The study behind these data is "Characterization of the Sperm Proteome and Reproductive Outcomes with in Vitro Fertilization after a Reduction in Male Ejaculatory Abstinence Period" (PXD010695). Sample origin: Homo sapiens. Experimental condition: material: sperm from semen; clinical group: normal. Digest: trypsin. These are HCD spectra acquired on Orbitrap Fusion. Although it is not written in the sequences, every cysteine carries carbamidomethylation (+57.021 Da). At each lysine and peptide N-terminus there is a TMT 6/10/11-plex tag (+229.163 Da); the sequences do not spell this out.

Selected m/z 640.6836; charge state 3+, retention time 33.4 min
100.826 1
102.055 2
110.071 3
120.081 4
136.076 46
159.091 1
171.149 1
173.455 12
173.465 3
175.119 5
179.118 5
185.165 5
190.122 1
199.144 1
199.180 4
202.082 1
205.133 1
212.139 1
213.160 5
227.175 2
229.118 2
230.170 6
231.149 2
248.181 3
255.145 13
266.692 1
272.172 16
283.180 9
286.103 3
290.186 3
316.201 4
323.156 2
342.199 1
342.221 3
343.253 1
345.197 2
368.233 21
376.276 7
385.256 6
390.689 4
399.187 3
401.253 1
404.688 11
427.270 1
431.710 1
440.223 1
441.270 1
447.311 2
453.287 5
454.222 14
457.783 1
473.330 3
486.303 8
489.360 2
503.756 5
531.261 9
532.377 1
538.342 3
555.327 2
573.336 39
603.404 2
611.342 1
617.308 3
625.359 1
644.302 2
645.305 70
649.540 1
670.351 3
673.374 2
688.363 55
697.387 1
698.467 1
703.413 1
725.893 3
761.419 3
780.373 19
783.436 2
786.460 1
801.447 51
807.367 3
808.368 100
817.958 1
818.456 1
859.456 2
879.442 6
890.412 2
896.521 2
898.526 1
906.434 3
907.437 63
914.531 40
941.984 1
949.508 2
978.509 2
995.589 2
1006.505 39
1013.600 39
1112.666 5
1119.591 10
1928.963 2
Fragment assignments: 175.119: y1 +R, 272.172: y2 +P, 385.256: y3 +L, 486.303: y4 +T, 573.336: y5 +S, 688.363: y6 +D, 801.447: y7 +L, 914.531: y8 +L, 1013.600: y9 +V, 1112.666: y10 +V, 345.197: b1 +D, 531.261: b3 +GE, 645.305: b4 +N, 808.368: b5 +Y, 907.437: b6 +V, 1006.505: b7 +V, 1119.591: b8 +L, 255.145: y2-NH3, 368.233: y3-NH3, 555.327: y5-H2O, 670.351: y6-H2O, 783.436: y7-H2O, 896.521: y8-H2O, 995.589: y9-H2O, 890.412: b6-NH3, 617.308: a4, 780.373: a5, 879.442: a6, 978.509: a7, 171.149: VV-CO internal, 185.165: VL-CO internal, 199.144: VV internal, 199.180: LL-CO internal, 213.160: VL internal, 227.175: LL internal, 229.118: LD internal, 441.270: VLLD internal, 102.055: immonium E, 136.076: immonium Y, 230.170: tag ion
Putative IDs:
- DGENYVVLLDSTLPR - 99%
PTMs: only the fixed ones
Molecular formula: C82[13C]4H139N20[15N]O28
Precursor mass error: +4.5 ppm
Share of listed intensity explained: 81%
Bonds covered: 13 of 14
Residues the ladder does not order: G2-E3